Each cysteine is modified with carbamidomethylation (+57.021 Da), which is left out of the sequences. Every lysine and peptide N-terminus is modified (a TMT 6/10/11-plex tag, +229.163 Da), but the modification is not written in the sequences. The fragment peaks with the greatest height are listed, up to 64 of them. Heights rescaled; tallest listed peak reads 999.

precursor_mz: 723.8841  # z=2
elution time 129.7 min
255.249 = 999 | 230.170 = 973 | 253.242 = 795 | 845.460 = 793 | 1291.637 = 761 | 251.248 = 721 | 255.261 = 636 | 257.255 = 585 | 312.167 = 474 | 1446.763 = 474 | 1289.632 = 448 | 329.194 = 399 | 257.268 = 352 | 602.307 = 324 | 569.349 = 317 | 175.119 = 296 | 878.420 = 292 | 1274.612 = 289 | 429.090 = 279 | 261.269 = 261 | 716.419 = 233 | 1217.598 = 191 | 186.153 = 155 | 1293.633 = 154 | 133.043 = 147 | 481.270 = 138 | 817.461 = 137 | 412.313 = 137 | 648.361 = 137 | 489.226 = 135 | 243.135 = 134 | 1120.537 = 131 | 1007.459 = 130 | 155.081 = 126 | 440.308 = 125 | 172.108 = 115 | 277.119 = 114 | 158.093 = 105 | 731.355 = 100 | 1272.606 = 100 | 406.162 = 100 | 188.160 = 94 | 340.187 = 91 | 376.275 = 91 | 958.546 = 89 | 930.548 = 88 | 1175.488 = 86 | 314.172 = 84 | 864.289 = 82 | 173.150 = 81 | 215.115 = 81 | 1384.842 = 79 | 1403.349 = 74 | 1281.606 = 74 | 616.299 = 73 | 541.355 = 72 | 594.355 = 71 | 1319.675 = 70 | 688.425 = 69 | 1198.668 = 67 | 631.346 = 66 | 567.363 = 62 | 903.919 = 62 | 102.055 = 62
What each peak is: 175.12: y1 +R, 329.19: y3 +PG, 489.23: y4 +C, 602.31: y5 +L, 731.36: y6 +E, 878.42: y7 +F, 1007.46: y8 +E, 1120.54: y9 +L, 440.31: b2 +PL, 569.35: b3 +E, 716.42: b4 +F, 845.46: b5 +E, 958.55: b6 +L, 158.09: y1-NH3, 215.12: y2-NH3, 312.17: y3-NH3, 412.31: a2, 541.36: a3, 688.43: a4, 817.46: a5, 930.55: a6, 1446.76: p, 406.16: EFE internal, 102.06: E immonium, 133.04: C(cam) immonium, 230.17: whole tag
Proposed sequence: PLEFELCPGR (confidence 99%)
PTMs: only the fixed ones
Molecular formula: C62[13C]4H104N15[15N]O18S
Precursor mass error: -0.2 ppm
Bonds covered: 8 of 9

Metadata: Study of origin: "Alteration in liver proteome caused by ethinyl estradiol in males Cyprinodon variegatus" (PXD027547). The sample is from Cyprinodon variegatus. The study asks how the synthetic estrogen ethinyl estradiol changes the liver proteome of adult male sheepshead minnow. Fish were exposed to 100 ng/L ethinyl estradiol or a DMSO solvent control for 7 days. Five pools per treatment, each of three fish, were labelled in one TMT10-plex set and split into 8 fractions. Experimental condition: run type: fraction series; material: liver; sex: male; TMT mix: 5 ethinyl estradiol 100 ng/L pools and 5 solvent control (DMSO) pools; time: 7 days exposure. For digestion, trypsin was used. Spectra were acquired on LTQ Orbitrap Elite.